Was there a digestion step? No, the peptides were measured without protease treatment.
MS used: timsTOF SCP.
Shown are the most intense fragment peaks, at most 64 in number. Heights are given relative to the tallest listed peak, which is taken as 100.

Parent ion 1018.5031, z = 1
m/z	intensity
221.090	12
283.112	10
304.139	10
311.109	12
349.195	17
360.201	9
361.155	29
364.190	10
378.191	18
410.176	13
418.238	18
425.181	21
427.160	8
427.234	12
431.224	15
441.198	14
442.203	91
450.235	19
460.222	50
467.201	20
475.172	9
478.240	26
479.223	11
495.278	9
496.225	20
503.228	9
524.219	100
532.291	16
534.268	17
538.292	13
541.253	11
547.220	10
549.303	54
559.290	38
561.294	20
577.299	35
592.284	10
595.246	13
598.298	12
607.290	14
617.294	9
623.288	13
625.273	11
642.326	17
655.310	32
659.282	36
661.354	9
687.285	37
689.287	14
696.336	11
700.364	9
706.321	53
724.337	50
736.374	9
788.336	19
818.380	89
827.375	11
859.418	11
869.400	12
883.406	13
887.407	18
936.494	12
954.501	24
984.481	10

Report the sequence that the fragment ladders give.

Taking the precursor at m/z 1018.5031 with its charge of 1+, we get a neutral mass of 1017.496 Da.

y ladder as read from the C-terminus, with water plus a proton (19.018) as the base:
y(n) 442.203: +423.185 = residues not identified by this step
y(n) 598.298: +156.095 = tentatively R, or G + V, order unknown
y(n) 655.310: +57.012 = G
y(n) 818.380: +163.070 = Y
From the last y ion to the intact peptide (MH+): 200.12 = tentatively L/I + S, or T + V, order unknown

From the N-terminus, the b series, with one proton (1.007) as its origin:
b(n) 364.190: +363.183 = residues not identified by this step
b(n) 478.240: +114.050 = possibly N, or G + G
b(n) 577.299: +99.059 = V
b(n) 724.337: +147.038 = M(+15.99)
b(n) 887.407: +163.070 = Y
Delta (MH+ - H2O - last b): 113.09 = L/I

From b 478.240, y 598.298 and the neutral mass: 57.03 = G

These steps get as far as {200.12}YGGVM[Oxidation]YL, leaving the gaps open. Mass does not tell L from I, so L stands for either.

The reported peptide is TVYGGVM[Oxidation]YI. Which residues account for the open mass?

The gap of 200.12 is TV, calculated 200.116.
Its calculated mass is 1017.484 Da, and the precursor gives 1017.496.

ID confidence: 0.99
Marked peaks:
  304.14 internal GVM[Oxidation]
  361.16 internal GGVM[Oxidation]
  364.19 b3
  410.18 internal VM[Oxidation]Y
  442.20 y3
  450.24 a5
  460.22 b5-H2O
  467.20 internal GVM[Oxidation]Y
  478.24 b5
  549.30 a6
  559.29 b6-H2O
  577.30 b6
  598.30 y5
  655.31 y6
  696.34 a7
  706.32 b7-H2O
  724.34 b7
  818.38 y7
  859.42 a8
  869.40 b8-H2O
  887.41 b8
  954.50 precursor-CH4SO